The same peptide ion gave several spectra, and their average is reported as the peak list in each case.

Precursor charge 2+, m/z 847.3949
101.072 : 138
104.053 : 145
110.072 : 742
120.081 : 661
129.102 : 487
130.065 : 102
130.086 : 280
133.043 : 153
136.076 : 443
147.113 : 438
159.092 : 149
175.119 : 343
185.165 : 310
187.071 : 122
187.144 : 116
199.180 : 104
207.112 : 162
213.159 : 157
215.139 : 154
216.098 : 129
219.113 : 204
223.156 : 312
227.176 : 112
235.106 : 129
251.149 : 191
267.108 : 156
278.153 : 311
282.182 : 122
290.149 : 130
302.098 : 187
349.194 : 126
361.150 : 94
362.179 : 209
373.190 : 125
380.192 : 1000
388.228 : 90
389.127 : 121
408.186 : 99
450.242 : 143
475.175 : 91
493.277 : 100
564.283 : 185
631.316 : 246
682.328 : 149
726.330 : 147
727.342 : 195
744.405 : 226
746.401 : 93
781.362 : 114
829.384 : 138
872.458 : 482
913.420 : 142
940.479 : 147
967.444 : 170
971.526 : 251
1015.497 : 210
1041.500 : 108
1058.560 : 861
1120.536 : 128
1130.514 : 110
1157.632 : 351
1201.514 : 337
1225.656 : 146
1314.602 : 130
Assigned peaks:
147.113: y1 +K
278.153: y2 +M
349.194: y3 +A
450.242: y4 +T
564.283: y5 +N
727.342: y6 +Y
913.420: y7 +W
1041.500: y8 +Q
1201.514: y9 +C[Carbamidomethyl]
1314.602: y10 +I
726.330: y11 2+ +H
380.192: b3 +LEH
493.277: b4 +I
781.362: b6 +C[Carbamidomethyl]Q
967.444: b7 +W
1130.514: b8 +Y
129.102: y1-H2O
130.086: y1-NH3
362.179: b3-H2O
215.139: a2
216.098: int NT
223.156: int HI-CO
251.149: int HI
267.108: int EH
475.175: int C[Carbamidomethyl]QW
101.072: imm Q
104.053: imm M
110.072: imm H
133.043: imm C(cam)
136.076: imm Y
159.092: imm W
Peptide call: LEHIC[Carbamidomethyl]QWYNTAMK
Chance of being right: 99%
Alternative assignments: none
Molecular formula: C75H112N20O21S2 | Calculated monoisotopic mass: 1692.7752 Da | Protein: Putative N-acetylmannosamine-6-phosphate 2-epimerase (nanE, P0A761) | Protein positions: 213-225 | Protein's organism: Escherichia coli | Order taken from the database: L1-E2

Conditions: The sample was taken from Escherichia coli. Fragmentation method: HCD.